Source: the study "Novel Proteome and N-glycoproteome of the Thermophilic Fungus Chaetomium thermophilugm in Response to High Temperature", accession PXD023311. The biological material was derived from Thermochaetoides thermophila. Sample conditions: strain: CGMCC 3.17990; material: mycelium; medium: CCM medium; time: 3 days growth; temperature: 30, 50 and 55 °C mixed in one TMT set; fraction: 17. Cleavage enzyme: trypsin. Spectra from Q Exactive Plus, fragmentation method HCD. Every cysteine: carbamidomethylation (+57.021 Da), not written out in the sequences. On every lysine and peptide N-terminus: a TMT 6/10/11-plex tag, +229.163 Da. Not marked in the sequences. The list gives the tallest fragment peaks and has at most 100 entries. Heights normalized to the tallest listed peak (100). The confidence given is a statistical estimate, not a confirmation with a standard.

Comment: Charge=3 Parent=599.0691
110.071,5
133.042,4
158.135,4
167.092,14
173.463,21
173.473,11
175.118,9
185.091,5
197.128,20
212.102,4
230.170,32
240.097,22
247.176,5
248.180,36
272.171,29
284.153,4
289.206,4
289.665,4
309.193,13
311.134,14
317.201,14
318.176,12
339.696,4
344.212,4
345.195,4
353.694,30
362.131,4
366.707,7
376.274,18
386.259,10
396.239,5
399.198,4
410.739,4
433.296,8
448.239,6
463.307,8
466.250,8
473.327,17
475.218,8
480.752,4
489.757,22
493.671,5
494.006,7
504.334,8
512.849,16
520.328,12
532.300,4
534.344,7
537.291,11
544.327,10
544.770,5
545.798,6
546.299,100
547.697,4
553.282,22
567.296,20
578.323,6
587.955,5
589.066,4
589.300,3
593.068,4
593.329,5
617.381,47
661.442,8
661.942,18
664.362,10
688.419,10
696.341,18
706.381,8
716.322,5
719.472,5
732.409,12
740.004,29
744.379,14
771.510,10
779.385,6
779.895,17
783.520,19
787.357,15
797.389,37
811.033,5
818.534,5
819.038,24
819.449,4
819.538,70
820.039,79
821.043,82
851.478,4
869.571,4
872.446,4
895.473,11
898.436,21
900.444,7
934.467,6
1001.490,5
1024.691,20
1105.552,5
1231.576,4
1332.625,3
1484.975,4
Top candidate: SPKPPKPK
Match probability: 90%
Calculated mass: 1794.1903 Da | Precursor error: -2.7 ppm | Explained intensity: 15% | Bonds covered: 4 of 7 | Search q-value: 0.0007 | Source protein: Putative mitochondrial fusion protein (CTHT_0025000, G0S5P5) | Position in protein: 183-190 | Species: Chaetomium thermophilum | Observed mass: 1794.185 Da | Order not shown by the fragments: P2-K3, P4-K6
Fragment matches:
ion	m/z
intact tag	230.170
y(7)²⁺	740.004
y(5)	1024.691
y(1)	376.274
b(6)²⁺	661.942
y(2)	473.327
y(5)²⁺	512.849
b(1)	317.201
b(3)	771.510
b(3)²⁺	386.259
y(5)-NH3²⁺	504.334
y(7)³⁺ 13C	494.006
y(7)³⁺	493.671
a(1)	289.206
precursor-H2O³⁺	593.068
Likely also present: NPHGAIGNDAPSGK, charge 3, m/z 598.33; its peaks: y(2) 433.296, y(3) 520.328, b(3) 578.323, y(4) 617.381, y(5) 688.419, b(5) 706.381, b(9) 1105.552